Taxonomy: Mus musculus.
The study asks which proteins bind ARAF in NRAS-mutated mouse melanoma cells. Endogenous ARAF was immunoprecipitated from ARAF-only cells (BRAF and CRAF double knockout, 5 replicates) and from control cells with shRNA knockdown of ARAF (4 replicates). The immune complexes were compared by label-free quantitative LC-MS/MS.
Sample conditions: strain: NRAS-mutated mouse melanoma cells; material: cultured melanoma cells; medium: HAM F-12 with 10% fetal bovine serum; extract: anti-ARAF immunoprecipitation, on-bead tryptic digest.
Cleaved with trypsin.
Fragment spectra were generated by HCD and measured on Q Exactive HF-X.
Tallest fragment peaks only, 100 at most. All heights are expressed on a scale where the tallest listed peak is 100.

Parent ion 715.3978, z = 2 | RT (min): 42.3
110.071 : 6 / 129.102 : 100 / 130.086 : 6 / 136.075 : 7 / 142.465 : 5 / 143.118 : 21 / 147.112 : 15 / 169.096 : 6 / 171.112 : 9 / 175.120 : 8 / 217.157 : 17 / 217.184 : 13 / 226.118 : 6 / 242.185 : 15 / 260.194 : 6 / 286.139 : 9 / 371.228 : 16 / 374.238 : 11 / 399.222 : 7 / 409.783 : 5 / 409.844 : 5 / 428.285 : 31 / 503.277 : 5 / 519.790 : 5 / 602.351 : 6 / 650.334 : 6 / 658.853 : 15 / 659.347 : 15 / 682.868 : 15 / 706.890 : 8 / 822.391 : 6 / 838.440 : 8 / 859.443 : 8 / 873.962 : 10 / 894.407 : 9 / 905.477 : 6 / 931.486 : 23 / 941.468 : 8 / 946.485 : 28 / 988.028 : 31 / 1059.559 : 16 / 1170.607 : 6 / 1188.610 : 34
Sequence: IKELSQEVENLK - very high
Modified residues: none
Theoretical neutral mass: 1428.7824 Da
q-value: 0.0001
Protein match: Filamin A-interacting protein 1-like (Filip1l, Q6P6L0)
Position in protein: 623-634
Neutral mass: 1428.781 Da
Order not shown by the fragments: Q6-E7
What each peak is:
ion	m/z
y1-H2O+	129.102
y1-NH3+	130.086
y1+	147.112
b2+	242.185
y2+	260.194
b3+	371.228
y3+	374.238
y4+	503.277
y5+	602.351
y11-NH3++	650.334
y11++	658.853
p-NH3++	706.890
y7+	859.443
y8+	946.485
y9+	1059.559
b10+	1170.607
y10+	1188.610